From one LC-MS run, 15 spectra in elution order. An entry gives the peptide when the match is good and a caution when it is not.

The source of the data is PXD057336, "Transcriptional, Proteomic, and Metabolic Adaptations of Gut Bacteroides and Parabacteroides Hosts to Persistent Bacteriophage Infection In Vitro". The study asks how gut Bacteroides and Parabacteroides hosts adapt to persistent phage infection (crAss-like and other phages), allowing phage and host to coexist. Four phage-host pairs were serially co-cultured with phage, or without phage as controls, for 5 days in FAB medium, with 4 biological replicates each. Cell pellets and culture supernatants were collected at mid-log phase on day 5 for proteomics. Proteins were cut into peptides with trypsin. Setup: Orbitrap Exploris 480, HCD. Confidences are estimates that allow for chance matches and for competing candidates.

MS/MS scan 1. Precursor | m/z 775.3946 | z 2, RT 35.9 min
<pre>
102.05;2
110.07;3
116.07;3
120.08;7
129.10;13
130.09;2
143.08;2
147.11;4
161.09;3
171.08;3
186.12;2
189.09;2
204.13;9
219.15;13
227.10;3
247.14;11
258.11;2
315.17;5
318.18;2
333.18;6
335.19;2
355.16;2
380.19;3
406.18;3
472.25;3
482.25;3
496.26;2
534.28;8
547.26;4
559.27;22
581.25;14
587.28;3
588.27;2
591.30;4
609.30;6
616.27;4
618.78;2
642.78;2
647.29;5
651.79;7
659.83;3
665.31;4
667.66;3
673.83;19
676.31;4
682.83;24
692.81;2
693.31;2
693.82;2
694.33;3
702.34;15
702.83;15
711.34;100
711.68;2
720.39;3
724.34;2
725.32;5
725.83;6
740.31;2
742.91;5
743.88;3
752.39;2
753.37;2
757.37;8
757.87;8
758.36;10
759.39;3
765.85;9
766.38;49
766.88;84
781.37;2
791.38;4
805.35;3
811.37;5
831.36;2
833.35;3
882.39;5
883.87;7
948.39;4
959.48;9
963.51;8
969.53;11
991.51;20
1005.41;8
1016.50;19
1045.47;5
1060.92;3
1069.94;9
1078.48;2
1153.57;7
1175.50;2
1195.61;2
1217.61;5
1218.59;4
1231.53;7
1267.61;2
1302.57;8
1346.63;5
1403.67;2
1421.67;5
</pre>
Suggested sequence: KGPNHGPAPIPEEGK plus a sodium ion in place of a proton (+21.982 Da), site not determined (90%)
Annotation:
E immonium	102.05
H immonium	110.07
y1-H2O	129.10
y1-NH3	130.09
y1	147.11
b2	186.12
y2	204.13
y3-H2O	315.17
y3	333.18
b8++	380.19
int. GPNH	406.18
b5	534.28
y5	581.25
b6	591.30
b12++	609.30
b13-NH3++	665.31
b13++	673.83
y13++	682.83
b14-NH3++	693.82
y6	694.33
b14++	702.34
y14-NH3++	702.83
y14++	711.34
b8	759.39
precursor-H2O++	766.38
precursor-NH3++	766.88
y7	791.38
y9	959.48
b10	969.53
y10	1016.50
y11	1153.57
b12	1217.61
y12	1267.61
b13	1346.63
b14	1403.67
y14	1421.67

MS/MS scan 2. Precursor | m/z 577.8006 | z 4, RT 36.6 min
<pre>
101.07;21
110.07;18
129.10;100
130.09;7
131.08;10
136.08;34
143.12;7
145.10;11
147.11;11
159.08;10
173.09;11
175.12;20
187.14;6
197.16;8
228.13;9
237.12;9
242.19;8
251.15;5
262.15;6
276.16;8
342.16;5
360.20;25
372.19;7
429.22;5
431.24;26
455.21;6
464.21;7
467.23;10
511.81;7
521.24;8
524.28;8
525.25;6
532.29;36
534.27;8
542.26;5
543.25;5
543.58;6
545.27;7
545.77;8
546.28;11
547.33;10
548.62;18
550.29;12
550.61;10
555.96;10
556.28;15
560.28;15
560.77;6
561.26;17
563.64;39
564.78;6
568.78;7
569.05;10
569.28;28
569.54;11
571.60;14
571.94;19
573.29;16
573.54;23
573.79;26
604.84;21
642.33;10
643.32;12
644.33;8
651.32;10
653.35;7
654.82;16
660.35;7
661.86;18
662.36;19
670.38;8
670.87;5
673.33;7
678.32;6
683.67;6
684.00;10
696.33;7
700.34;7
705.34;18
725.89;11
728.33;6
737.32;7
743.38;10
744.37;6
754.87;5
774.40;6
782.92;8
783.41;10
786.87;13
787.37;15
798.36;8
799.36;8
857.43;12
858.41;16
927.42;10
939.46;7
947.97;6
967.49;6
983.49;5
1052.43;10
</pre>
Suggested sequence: KLTAANGRPIADNQN[Ammonia-loss]TQTAGQR (70%); alternatively none of these (30%)
Annotation:
Q immonium	101.07
y1	175.12
b2	242.19
y3	360.20
y7-H2O++	372.19
y4	431.24
b10++	511.81
y5	532.29
y21++++	545.77
b11++	547.33
b16+++	550.29
precursor-H2O++++	573.29
precursor-NH3++++	573.54
precursor-NH3++++ M+1	573.79
b12++	604.84
y6-H2O	642.33
y6-NH3	643.32
b13-NH3++	653.35
y6	660.35
b13++	661.86
b13++ M+1	662.36
y13++	700.34
b14++	725.89
y7-H2O	743.38
y7-NH3	744.37
b15++	774.40
y8	858.41
y18-NH3++	939.46
y18++	947.97
y19++	983.49

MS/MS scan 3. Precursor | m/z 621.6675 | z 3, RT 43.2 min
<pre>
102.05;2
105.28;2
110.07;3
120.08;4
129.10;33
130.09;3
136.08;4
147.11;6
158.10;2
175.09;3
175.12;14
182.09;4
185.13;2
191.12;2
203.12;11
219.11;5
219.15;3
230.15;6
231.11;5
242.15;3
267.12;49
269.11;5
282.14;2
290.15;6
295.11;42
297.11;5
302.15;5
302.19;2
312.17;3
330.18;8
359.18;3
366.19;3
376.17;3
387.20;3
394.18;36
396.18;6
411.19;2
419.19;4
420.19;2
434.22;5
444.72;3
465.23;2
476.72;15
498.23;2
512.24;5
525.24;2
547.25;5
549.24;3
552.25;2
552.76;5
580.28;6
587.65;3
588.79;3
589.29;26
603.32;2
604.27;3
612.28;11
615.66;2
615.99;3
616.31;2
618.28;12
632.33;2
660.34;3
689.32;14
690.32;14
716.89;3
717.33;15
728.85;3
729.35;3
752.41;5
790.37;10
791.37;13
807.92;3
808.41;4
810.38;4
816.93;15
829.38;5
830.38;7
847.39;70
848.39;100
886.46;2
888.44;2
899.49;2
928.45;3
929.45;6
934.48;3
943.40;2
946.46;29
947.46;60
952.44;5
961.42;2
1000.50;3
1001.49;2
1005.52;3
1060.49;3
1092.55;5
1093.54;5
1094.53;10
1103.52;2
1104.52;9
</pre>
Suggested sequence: TKEALNLSASSKADGIEK with an M+1 precursor (90%)
Calculated monoisotopic mass: 1860.9793 Da
Bonds covered: 11 of 17
Annotation:
E immonium	102.05
y1-H2O	129.10
y1-NH3	130.09
y1	147.11
b2	230.15
y17+++	587.65
y12++	603.32
precursor-NH3+++	615.66
y6	632.33
y13++	660.34
y14++	716.89
y15++	752.41
y16-H2O++	807.92
y16-NH3++	808.41
y16++	816.93
y9	934.48
y10	1005.52
y11	1092.55

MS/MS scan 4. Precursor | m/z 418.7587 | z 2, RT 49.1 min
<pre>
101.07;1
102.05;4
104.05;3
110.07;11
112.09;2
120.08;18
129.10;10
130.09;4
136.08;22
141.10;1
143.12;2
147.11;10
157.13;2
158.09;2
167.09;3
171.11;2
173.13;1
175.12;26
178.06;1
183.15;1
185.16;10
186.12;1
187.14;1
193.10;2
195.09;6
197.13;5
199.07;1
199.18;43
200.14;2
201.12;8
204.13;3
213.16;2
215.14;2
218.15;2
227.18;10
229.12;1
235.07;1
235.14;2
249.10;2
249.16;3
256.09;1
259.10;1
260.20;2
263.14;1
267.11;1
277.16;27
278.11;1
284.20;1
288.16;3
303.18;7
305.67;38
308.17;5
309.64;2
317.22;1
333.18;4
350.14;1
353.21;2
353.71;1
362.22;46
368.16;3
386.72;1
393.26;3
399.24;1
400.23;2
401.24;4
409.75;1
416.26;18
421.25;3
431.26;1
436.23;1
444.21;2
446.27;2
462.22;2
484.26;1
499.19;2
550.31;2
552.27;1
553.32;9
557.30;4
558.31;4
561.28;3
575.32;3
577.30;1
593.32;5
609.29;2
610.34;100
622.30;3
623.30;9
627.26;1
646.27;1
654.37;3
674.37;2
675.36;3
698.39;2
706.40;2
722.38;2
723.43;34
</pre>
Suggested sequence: ILGHLQR (99%)
Calculated monoisotopic mass: 835.5028 Da
Bonds covered: 6 of 6
Annotation:
Q immonium	101.07
H immonium	110.07
R-NH3 immonium	112.09
int. LG-CO	143.12
y1-NH3	158.09
int. GH-CO	167.09
int. LG	171.11
y1	175.12
int. GH	195.09
a2	199.18
b2	227.18
y4++	277.16
b3	284.20
y2	303.18
y5++	305.67
int. LGH	308.17
y6++	362.22
a4	393.26
y3-NH3	399.24
precursor-H2O++	409.75
y3	416.26
b4	421.25
int. GHLQ	436.23
y4	553.32
y5-NH3	593.32
y5	610.34
y6-NH3	706.40
y6	723.43

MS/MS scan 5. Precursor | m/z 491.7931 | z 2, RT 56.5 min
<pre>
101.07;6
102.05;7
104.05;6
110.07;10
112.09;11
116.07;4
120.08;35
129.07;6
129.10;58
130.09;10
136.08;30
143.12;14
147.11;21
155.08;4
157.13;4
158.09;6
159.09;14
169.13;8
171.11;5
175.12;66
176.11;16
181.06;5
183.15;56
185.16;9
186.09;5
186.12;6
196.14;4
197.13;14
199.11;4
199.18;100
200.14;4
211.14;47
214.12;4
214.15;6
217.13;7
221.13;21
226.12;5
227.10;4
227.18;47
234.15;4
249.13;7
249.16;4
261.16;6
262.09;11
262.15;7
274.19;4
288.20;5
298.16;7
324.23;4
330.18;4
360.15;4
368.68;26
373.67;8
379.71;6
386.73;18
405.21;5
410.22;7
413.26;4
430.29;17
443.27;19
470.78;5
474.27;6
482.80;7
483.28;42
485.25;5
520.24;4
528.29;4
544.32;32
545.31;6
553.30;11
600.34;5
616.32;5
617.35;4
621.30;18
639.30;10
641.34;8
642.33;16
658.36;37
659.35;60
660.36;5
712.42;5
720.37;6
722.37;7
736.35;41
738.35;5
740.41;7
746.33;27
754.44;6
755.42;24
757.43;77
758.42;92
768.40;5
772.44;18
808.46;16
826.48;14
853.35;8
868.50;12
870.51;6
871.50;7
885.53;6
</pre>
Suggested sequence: PLINDVRR (99%)
Calculated monoisotopic mass: 981.5720 Da
Bonds covered: 6 of 7
Annotation:
R-NH3 immonium	112.09
y1-NH3	158.09
y1	175.12
a2	183.15
b2	211.14
b3	324.23
y5++	330.18
y6++	386.73
y3-NH3	413.26
y3	430.29
y7++	443.27
precursor-NH3++	483.28
int. NDVR	485.25
y4-NH3	528.29
y4	545.31
b5	553.30
y5-NH3	642.33
y6-H2O	754.44
y6-NH3	755.42
y6	772.44
b7	808.46
y7-NH3	868.50
y7	885.53

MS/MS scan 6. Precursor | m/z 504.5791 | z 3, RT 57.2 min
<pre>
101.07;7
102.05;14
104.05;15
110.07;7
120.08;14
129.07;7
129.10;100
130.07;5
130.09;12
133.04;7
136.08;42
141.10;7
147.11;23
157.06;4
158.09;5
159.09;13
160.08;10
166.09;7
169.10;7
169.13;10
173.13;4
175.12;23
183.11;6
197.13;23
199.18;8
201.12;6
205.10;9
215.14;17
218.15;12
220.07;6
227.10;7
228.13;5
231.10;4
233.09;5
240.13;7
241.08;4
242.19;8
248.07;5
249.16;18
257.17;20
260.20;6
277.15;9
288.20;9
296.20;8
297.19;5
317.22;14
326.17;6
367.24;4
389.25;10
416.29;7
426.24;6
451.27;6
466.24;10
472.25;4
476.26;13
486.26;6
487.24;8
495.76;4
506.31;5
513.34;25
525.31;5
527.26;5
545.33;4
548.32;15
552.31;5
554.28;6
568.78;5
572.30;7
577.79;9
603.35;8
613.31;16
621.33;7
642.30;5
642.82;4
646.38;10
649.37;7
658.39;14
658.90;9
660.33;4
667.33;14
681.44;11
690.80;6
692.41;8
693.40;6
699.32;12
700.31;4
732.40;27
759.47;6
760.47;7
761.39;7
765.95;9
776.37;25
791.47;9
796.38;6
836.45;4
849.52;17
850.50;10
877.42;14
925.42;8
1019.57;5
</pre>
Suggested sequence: EEVTKEEDTYIR (50%); alternatively EEVTKEEDTYLR (50%)
The I/L forms fit the peaks equally well.
Annotation (top candidate):
a1	102.05
Y immonium	136.08
y1-NH3	158.09
y1	175.12
a2	231.10
b2-H2O	241.08
y2	288.20
y3	451.27
y8++	527.26
y4	552.31
y9-H2O++	568.78
y9++	577.79
b6-NH3	699.32
y6	796.38
y7	925.42

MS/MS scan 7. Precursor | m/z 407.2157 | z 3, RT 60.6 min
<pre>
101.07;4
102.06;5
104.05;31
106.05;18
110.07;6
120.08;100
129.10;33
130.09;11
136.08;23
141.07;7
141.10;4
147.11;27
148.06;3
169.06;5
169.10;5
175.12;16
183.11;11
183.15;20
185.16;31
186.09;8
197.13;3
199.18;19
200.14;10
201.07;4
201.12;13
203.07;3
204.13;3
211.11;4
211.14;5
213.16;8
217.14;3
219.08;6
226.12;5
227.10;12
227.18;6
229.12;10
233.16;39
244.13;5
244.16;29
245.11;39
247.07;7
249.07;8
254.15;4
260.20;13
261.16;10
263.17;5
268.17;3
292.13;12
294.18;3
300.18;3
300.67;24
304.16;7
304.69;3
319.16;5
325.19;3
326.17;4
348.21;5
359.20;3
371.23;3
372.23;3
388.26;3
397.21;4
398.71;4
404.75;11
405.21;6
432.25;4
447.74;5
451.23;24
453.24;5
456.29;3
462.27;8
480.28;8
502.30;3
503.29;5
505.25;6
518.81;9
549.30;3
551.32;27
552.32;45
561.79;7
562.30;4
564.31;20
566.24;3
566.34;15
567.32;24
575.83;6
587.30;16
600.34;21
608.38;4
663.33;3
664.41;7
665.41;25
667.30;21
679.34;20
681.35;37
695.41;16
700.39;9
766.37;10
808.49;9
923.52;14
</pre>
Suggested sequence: PLDKVTDFER (95%)
Calculated monoisotopic mass: 1218.6245 Da
Bonds covered: 8 of 9
Protein's organism: Bacteroides intestinalis
Annotation:
E immonium	102.06
F immonium	120.08
y1	175.12
a2	183.15
b2	211.14
y3++	226.12
b5-H2O++	268.17
y2	304.16
b3	326.17
y7++	447.74
y3	451.23
y8++	505.25
y9++	561.79
y5	667.30
y6	766.37

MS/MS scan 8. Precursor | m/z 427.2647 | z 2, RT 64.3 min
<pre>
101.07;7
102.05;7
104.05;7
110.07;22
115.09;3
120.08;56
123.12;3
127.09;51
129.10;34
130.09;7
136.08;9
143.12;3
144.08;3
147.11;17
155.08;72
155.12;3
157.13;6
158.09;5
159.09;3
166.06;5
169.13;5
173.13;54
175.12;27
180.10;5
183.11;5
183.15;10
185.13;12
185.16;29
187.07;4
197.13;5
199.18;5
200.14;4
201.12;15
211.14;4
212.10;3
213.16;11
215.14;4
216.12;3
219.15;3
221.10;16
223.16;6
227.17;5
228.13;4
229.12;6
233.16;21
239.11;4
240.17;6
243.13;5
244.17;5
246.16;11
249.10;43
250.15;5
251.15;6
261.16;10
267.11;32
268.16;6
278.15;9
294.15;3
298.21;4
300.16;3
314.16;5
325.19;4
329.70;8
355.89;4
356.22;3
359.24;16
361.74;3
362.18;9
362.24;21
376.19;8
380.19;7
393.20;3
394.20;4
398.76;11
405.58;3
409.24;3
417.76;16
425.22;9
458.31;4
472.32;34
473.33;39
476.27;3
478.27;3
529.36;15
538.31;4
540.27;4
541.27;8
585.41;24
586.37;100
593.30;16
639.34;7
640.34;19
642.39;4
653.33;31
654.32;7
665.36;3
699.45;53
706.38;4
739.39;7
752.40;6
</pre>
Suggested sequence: GPLGGLLAR (99%)
Calculated monoisotopic mass: 852.5181 Da
Bonds covered: 8 of 8
Protein's organism: Bacteroides intestinalis
Annotation:
a2	127.09
b2	155.08
y1-NH3	158.09
y1	175.12
int. LGG	228.13
a3	240.17
y2	246.16
b3-H2O	250.15
b3	268.16
int. LLA	298.21
b4	325.19
y3	359.24
y8++	398.76
y4	472.32
y6	586.37
y7	699.45

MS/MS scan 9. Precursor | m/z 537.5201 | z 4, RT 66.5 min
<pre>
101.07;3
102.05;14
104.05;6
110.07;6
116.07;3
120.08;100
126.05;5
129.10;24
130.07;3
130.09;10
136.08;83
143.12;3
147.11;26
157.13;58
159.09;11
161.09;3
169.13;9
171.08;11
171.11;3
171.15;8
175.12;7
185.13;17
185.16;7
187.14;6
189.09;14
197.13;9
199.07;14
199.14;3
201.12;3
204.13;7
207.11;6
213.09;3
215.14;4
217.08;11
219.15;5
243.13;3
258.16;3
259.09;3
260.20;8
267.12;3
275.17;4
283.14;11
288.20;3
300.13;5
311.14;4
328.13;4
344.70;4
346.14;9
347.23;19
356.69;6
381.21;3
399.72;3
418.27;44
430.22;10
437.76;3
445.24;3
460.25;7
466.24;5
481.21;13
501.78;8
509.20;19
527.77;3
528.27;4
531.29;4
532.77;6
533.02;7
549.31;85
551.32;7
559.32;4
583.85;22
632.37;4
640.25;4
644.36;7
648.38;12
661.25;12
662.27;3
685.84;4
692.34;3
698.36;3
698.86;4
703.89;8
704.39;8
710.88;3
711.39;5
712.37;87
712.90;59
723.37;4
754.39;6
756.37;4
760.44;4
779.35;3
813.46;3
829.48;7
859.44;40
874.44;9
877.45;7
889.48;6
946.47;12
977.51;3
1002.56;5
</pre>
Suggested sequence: MREEDPTWVIEQSKELR with an M+1 precursor (85%); alternatively none of these (15%)
Calculated monoisotopic mass: 2145.0525 Da
Bonds covered: 9 of 16
Annotation:
Q immonium	101.07
E immonium	102.05
M immonium	104.05
W immonium	159.09
y1	175.12
y2	288.20
y7++	445.24
y8++	501.78
precursor-H2O++++	532.77
precursor-NH3++++	533.02
y9++	551.32
y5	632.37
y10++	644.36
b5	661.25
y6	760.44
y7	889.48
y8	1002.56

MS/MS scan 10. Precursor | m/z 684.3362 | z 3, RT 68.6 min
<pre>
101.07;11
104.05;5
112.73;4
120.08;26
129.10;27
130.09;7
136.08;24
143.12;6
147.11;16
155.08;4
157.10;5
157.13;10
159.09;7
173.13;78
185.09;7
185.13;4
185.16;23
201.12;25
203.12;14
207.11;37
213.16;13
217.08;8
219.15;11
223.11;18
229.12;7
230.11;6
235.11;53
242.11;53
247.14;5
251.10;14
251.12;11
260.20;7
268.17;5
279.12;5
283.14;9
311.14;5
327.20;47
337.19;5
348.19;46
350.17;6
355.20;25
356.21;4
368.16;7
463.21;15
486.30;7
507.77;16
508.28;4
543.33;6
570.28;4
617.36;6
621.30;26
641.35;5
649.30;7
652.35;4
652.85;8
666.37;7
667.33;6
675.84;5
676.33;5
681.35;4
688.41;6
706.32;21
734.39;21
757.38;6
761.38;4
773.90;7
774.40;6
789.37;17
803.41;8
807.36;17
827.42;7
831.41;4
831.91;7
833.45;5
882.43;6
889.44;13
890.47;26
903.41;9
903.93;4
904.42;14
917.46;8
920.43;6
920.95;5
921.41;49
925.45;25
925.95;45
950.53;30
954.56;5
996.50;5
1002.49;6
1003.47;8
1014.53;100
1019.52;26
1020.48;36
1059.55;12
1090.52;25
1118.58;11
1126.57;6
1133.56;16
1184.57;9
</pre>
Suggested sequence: TVSTDWTDSNKDAIAN[Deamidated]ALK (45%); alternatively TVSTDWTDSN[Deamidated]KDAIANALK (25%); alternatively none of these (30%)
The peaks do not settle the modification site.
Annotation (top candidate):
y1-H2O	129.10
y1-NH3	130.09
y1	147.11
W immonium	159.09
a2	173.13
b2	201.12
y2	260.20
y13++	681.35
y14++	774.40
y15++	831.91
y16++	882.43
y17++	925.95

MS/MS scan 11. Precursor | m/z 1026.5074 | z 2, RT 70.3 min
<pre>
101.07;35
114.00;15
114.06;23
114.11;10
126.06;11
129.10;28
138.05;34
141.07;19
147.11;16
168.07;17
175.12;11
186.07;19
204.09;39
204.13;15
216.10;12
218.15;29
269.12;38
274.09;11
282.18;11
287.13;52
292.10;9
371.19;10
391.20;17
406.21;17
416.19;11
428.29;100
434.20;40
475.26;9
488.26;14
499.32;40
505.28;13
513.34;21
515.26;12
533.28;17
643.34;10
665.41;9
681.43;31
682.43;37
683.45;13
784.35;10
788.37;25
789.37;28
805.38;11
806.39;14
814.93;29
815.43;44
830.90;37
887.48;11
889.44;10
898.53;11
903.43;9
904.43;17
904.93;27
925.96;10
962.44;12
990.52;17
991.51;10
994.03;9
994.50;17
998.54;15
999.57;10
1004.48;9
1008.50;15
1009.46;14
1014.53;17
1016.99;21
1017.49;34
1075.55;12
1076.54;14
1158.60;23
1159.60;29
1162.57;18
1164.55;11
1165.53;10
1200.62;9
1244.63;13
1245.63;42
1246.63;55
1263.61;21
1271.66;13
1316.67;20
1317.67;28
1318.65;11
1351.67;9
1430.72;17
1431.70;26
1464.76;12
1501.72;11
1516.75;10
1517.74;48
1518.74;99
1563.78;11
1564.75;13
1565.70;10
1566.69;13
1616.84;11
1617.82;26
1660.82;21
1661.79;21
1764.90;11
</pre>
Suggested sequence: KDFPGGWTGDTETALTAAGR with an M+1 precursor (75%); alternatively none of these (25%)
Annotation:
y1	175.12
b3	391.20
y5	475.26
b7	788.37
b7 M+1	789.37
y17++	830.90
y18++	904.43
y18++ M+1	904.93
y10	990.52
precursor-H2O++	1016.99
precursor-H2O++ M+1	1017.49
y12	1162.57
y13	1263.61

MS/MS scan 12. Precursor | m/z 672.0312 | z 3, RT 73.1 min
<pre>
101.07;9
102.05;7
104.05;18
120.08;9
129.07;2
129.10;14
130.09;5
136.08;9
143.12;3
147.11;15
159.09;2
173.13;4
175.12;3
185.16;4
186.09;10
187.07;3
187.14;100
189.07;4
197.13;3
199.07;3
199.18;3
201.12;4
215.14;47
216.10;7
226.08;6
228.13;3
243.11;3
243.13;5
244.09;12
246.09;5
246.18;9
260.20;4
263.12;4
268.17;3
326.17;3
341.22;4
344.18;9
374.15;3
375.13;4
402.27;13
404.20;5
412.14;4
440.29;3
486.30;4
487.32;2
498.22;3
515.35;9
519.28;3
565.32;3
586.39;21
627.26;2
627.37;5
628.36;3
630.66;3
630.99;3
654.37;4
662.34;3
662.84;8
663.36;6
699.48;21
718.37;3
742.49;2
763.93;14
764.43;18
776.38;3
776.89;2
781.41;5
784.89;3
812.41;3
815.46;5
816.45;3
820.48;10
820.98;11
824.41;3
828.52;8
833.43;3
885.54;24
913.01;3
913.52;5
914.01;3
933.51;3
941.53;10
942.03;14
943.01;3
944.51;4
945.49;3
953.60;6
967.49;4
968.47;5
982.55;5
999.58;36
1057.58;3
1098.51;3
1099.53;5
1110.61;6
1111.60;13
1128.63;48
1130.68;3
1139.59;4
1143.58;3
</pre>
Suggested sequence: MGGQLGGDRVTVQN[Deamidated]LQVLK (30%); alternatively MGGQLGGDRVTVQNLQVLK with an M+1 precursor (20%); alternatively MGGQ[Deamidated]LGGDRVTVQNLQVLK (20%); alternatively none of these (30%)
Annotation (top candidate):
Q immonium	101.07
M immonium	104.05
y1-H2O	129.10
y1-NH3	130.09
y1	147.11
b2	189.07
b3	246.09
y2	260.20
b4	374.15
y4	487.32
y14++	764.43
y15++	820.98
y17++	913.52
y18-NH3++	933.51
y18++	942.03

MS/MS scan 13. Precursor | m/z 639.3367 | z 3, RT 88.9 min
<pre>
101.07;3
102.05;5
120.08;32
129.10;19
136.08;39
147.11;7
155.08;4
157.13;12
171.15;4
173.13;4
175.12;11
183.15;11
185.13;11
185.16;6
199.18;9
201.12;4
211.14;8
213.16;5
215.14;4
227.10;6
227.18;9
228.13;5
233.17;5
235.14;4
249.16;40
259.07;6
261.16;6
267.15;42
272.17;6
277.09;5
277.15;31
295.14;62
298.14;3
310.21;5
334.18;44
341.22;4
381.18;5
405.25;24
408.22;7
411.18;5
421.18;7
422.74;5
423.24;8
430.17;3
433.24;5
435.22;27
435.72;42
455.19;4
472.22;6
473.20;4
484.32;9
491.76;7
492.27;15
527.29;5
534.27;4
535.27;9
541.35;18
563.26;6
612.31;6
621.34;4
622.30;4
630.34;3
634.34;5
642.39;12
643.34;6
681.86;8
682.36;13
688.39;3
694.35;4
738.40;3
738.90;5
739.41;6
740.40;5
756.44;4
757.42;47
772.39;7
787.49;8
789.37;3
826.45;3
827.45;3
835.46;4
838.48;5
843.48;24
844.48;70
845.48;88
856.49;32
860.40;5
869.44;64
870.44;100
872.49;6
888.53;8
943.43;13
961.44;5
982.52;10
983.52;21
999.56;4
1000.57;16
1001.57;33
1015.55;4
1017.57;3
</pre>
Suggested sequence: LAAC[Carbamidomethyl]FPEATVVN[Deamidated]GTPVIR (98%)
Calculated monoisotopic mass: 1914.9873 Da
Bonds covered: 9 of 17
Annotation:
E immonium	102.05
F immonium	120.08
a2	157.13
y1	175.12
b2	185.13
y4	484.32
a5	535.27
b5	563.26
y6	642.39
y7-H2O	739.41
y7-NH3	740.40
y7	757.42
y8-H2O	838.48
y8	856.49
b8	860.40
b9-H2O	943.43
b9	961.44

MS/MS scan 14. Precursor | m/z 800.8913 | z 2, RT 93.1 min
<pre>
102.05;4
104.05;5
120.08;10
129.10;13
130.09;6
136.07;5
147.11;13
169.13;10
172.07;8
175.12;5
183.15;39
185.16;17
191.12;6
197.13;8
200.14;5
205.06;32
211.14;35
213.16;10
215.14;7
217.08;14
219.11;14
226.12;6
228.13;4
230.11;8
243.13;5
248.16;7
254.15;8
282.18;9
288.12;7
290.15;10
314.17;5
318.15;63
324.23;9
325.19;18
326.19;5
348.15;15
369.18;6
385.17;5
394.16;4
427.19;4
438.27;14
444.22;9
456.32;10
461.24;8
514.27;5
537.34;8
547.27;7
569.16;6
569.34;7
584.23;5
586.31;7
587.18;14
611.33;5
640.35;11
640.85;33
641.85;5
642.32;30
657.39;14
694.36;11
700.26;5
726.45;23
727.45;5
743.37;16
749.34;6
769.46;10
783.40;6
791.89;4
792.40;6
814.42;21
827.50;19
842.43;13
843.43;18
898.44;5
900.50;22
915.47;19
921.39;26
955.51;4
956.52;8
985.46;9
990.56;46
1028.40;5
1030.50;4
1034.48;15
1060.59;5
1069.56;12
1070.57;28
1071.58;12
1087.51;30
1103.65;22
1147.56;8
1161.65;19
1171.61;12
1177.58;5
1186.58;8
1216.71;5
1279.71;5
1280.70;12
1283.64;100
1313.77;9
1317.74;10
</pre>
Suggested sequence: M[Oxidation]GLPVGDTPGLGPW[Dioxidation]R (85%); alternatively none of these (15%)
Calculated monoisotopic mass: 1599.7715 Da
Bonds covered: 9 of 14
Protein's organism: Bacteroides intestinalis
Annotation:
M immonium	104.05
y1	175.12
b2	205.06
int. GLG	228.13
b3-CH4SO	254.15
a3	290.15
b3	318.15
int. PGLG	325.19
int. PVGD	369.18
b5	514.27
y4	547.27
y12++	642.32
precursor-H2O++	791.89
precursor-H2O++ M+1	792.40
y7	814.42
y8-NH3	898.44
y8	915.47
y9	1030.50
y10	1087.51
y11	1186.58
y12	1283.64

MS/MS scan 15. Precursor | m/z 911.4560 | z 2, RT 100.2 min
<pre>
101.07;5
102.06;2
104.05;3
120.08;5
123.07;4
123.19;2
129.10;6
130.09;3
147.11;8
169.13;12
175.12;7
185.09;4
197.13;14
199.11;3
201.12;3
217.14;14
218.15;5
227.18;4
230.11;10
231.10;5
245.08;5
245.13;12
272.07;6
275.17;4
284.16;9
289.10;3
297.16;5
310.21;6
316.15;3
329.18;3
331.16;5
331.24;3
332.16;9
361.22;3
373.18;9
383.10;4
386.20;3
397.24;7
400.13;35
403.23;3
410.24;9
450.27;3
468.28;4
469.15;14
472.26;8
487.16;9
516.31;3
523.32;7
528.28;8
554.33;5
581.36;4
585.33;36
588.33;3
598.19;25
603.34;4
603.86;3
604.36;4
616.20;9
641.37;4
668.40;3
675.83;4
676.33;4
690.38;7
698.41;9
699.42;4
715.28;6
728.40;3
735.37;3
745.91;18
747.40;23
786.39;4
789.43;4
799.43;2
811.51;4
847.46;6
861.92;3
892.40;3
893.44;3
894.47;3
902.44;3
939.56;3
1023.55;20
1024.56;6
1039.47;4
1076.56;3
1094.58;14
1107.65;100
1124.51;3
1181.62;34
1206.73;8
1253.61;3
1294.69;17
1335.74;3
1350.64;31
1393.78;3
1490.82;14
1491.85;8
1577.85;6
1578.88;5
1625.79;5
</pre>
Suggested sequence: C[Carbamidomethyl]QQ[Ammonia-loss]SEVPAQIIPEAIR (65%); alternatively C[Carbamidomethyl]Q[Ammonia-loss]QSEVPAQIIPEAIR (10%); alternatively none of these (25%)
The peaks do not settle the modification site.
Annotation (top candidate):
Q immonium	101.07
E immonium	102.06
y1	175.12
b2-NH3	272.07
b2	289.10
int. PAQ	297.16
b3-NH3	383.10
b3	400.13
int. PAQI	410.24
b4-H2O	469.15
b4	487.16
int. PAQII	523.32
y10++	554.33
y5	585.33
b5-H2O	598.19
y11++	603.86
y11++ M+1	604.36
b5	616.20
y6	698.41
b6	715.28
y7	811.51
y8	939.56
y10	1107.65
b10	1124.51
y11	1206.73
y12	1335.74